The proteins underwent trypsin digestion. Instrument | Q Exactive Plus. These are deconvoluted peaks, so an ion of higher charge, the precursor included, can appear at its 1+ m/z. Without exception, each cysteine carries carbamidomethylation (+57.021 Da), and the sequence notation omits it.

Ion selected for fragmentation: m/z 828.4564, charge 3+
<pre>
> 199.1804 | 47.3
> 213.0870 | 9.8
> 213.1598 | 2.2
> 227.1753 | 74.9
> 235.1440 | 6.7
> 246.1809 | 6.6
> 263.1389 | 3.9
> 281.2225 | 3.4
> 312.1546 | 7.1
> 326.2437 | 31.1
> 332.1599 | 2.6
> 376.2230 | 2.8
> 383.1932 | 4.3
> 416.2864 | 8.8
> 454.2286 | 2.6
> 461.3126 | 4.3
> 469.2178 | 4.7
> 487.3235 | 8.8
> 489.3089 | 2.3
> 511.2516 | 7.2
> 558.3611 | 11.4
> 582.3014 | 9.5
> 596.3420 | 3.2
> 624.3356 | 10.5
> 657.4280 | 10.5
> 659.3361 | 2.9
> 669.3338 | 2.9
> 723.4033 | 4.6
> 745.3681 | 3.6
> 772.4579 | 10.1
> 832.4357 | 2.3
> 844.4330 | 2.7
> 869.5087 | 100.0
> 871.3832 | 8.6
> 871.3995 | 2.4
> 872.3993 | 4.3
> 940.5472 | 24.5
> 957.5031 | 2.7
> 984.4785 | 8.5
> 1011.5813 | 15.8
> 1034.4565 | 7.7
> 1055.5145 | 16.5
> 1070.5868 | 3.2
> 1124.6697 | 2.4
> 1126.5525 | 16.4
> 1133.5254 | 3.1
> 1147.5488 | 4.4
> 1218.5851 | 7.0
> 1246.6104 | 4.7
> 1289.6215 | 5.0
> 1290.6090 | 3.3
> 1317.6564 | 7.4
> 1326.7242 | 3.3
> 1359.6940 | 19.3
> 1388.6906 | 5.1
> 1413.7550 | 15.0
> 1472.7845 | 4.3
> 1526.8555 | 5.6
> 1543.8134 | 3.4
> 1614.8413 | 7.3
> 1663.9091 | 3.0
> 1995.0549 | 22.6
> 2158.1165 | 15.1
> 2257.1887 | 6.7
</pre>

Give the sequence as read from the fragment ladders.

The precursor is at m/z 828.4564, its charge is 3+, and its neutral mass is 2482.347 Da.

y ions read from the C-terminal end; the starting point is water plus a proton (19.018):
y2 246.1809: +227.1631 = a gap that could be K + V
y4 416.2864: +170.1055 = a gap that could be A + V, or G + L/I
y5 487.3235: +71.0371 = A
y6 558.3611: +71.0376 = A
y7 657.4280: +99.0669 = V
y8 772.4579: +115.0299 = D
y9 869.5087: +97.0508 = P
y10 940.5472: +71.0385 = A
y11 1011.5813: +71.0341 = A
y12 1124.6697: +113.0884 = L/I
y14 1326.7242: +202.0545 = a gap that could be D + S
y15 1413.7550: +87.0308 = S
y16 1526.8555: +113.1005 = L/I
y17 1663.9091: +137.0536 = H
y ion 1995.0549: +331.1458 = a gap, not read here
y ion 2158.1165: +163.0616 = Y
y ion 2257.1887: +99.0722 = V
Step from the final y ion to the whole peptide (MH+): 226.17 = a gap consistent with L/I + L/I

Series: b; read from: N-terminus; start: a proton (1.007):
b2 227.1753: +226.1680 = a gap consistent with L/I + L/I
b3 326.2437: +99.0684 = V
b4 489.3089: +163.0652 = Y
b ion 1359.6940: +870.3851 = a gap, not read here
b ion 1472.7845: +113.0905 = L/I
b ion 1543.8134: +71.0289 = A
b ion 1614.8413: +71.0279 = A

So far the sequence reads (226.1680 Da)VY(331.1458 Da)HLS(202.0545 Da)LAAPDVAA(170.1055 Da)(227.1631 Da), with masses in place of the unread parts. Each L may be isoleucine.

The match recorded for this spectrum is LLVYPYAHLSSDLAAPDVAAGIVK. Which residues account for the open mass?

226.1680 = LL (calculated 226.168)
331.1458 = PYA (calculated 331.153)
202.0545 = SD (calculated 202.059)
170.1055 = GI (calculated 170.106)
227.1631 = VK (calculated 227.163)
Calculated mass 2482.347 Da; observed 2482.347 Da.

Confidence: high, 99%
Fragment ions: 199.1804 -> a2, 213.0870 -> internal PD, 213.1598 -> internal LV, 227.1753 -> b2, 235.1440 -> internal VY-CO, 246.1809 -> y2, 263.1389 -> internal VY, 312.1546 -> internal PDV, 326.2437 -> b3, 332.1599 -> internal PYA, 376.2230 -> internal LVY, 383.1932 -> internal APDV, 416.2864 -> y4, 454.2286 -> internal PDVAA, 461.3126 -> a4, 469.2178 -> internal PYAH, 487.3235 -> y5, 489.3089 -> b4, 511.2516 -> internal PDVAAG, 558.3611 -> y6, 582.3014 -> internal PYAHL, 657.4280 -> y7, 669.3338 -> internal PYAHLS, 772.4579 -> y8, 869.5087 -> y9, 940.5472 -> y10, 1011.5813 -> y11, 1124.6697 -> y12, 1326.7242 -> y14, 1359.6940 -> b12, 1413.7550 -> y15, 1472.7845 -> b13, 1526.8555 -> y16, 1543.8134 -> b14, 1614.8413 -> b15, 1663.9091 -> y17, 1995.0549 -> y20, 2158.1165 -> y21, 2257.1887 -> y22